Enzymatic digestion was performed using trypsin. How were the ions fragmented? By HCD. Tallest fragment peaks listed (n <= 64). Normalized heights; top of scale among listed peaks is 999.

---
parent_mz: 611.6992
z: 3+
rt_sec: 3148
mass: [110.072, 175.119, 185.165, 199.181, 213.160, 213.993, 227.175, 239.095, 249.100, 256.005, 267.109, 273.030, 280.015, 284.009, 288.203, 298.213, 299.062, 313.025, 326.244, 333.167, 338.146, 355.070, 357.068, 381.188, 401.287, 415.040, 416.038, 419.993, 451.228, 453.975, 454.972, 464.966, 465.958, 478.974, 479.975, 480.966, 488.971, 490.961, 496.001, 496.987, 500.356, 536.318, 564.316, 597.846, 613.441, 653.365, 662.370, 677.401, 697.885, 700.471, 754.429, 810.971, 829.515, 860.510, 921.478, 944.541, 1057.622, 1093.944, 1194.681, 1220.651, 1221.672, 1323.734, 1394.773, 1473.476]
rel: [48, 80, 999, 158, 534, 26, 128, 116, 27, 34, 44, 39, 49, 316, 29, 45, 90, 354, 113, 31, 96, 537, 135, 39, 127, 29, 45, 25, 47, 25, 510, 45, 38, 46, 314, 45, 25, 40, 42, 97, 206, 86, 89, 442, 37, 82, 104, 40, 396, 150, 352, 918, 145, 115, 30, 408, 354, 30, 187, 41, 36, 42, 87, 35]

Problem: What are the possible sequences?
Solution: LVLIAEHLDESLVLLR
Confidence: high

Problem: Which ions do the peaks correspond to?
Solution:
185.165  a2
810.971  y14++
213.160  b2
597.846  y10++
944.541  y8
697.885  y12++
1057.622  y9
754.429  y13++
500.356  y4
1194.681  y10
199.181  int. LI-CO
700.471  y6
829.515  y7
227.175  int. LI
401.287  y3
860.510  y15++
326.244  b3
662.370  y11++
338.146  int. AEH
1394.773  y12
653.365  y11-H2O++
175.119  y1
110.072  imm(H)
451.228  int. IAEH
298.213  int. LIA
267.109  int. EH
1323.734  y11
1220.651  b11
613.441  y5
288.203  y2
249.100  int. EH-H2O

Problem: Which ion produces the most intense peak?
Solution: m/z 185.165 = a2; the first 2 residues (LV), charge 1+, minus CO.

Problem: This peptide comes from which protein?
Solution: Galactose-3-O-sulfotransferase 2 (GAL3ST2, Q9H3Q3), residues 223 to 238.

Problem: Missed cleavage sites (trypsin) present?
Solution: No missed cleavages.